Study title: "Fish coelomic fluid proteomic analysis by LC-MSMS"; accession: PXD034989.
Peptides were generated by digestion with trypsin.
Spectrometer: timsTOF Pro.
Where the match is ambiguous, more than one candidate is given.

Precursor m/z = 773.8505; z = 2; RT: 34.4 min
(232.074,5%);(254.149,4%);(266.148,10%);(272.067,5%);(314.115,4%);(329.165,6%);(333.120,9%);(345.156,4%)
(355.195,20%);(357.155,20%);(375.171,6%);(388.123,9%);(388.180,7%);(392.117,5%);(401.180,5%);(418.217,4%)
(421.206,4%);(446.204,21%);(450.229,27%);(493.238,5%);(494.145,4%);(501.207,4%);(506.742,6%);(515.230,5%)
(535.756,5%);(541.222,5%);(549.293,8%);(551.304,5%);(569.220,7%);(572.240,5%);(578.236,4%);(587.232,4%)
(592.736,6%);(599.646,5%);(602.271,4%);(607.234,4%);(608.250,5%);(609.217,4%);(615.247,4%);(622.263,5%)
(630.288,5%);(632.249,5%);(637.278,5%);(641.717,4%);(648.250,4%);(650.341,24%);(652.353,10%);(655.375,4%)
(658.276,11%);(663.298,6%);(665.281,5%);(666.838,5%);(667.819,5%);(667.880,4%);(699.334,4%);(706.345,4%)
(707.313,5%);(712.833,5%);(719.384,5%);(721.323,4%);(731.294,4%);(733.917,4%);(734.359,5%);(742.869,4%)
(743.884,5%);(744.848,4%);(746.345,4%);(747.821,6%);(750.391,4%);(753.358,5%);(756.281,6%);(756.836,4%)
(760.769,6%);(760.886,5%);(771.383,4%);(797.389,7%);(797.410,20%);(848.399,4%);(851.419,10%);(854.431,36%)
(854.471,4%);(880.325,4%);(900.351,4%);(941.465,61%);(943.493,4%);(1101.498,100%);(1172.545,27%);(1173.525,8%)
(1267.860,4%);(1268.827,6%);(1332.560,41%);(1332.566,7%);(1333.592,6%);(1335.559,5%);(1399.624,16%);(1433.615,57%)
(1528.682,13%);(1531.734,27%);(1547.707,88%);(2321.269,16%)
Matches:
#1 LTC[Carbamidomethyl]AC[Carbamidomethyl]SGFTVSSTR	0.99
Modified residues: carbamidomethylation on C3 and carbamidomethylation on C5
Formula: C62H103N19O23S2
Mass error: -3.3 ppm
Explained intensity: 42%
Backbone bonds with an ion: 10 of 13
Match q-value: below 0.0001
Observed mass: 1545.686 Da
Peak annotations:
ion	m/z
internal C[Carbamidomethyl]A	232.074
internal TC[Carbamidomethyl]A	333.120
b3-H2O	357.155
b3	375.171
b4	446.204
y4	450.229
y5	549.293
y6	650.341
y12-NH3++	658.276
y7	797.410
y8	854.431
y9	941.465
y10	1101.498
y11	1172.545
y12	1332.566
y13	1433.615